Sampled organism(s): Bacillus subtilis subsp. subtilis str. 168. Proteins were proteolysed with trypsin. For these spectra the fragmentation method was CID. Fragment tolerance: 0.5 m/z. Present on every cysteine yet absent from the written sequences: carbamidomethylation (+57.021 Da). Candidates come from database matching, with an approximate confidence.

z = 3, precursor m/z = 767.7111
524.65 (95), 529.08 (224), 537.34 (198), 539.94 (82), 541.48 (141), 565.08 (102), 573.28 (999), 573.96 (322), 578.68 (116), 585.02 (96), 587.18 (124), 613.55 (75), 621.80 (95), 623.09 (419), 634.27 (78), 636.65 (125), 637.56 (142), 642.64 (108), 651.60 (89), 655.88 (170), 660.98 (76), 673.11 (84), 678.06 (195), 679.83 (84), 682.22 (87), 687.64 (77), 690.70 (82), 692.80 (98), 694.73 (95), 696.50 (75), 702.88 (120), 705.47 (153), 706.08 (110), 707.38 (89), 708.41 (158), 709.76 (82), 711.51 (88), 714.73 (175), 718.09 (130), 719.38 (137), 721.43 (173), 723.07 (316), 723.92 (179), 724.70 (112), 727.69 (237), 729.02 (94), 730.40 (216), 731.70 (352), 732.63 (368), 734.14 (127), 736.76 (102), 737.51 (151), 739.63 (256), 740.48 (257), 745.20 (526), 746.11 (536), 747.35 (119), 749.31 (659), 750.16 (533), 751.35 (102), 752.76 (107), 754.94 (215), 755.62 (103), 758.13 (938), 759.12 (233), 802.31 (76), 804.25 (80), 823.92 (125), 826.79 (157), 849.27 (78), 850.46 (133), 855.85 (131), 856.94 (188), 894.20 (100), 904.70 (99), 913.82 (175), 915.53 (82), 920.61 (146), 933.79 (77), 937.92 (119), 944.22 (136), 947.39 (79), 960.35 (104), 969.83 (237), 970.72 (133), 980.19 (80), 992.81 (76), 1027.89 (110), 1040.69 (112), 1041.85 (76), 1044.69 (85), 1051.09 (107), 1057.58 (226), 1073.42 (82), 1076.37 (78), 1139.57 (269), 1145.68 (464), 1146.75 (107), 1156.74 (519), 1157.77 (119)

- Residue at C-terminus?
  K, lysine.

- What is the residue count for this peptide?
  22 amino acid residues.

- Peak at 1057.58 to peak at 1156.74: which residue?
  Peak-to-peak difference 99.16; matches valine (V), residue mass 99.07.

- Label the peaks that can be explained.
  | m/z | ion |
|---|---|
| 537.34 | y4 |
| 573.28 | y11++ |
| 623.09 | y12++ |
| 655.88 | b13++ |
| 721.43 | y6 |
| 826.79 | b17++ |
| 894.20 | y17++ |
| 920.61 | y8 |
| 1057.58 | b10 |
| 1145.68 | y11 |
| 1146.75 | y11 iso1 |
| 1156.74 | b11 |
| 1157.77 | b11 iso1 |

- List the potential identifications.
  ANQNSSNDLLVPGAAQAIDQM[+15.9949]K, very high

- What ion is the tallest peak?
  The peak at m/z 573.28 is the ion y11++, which here means the last 11 residues (PGAAQAIDQMK), charge 2+.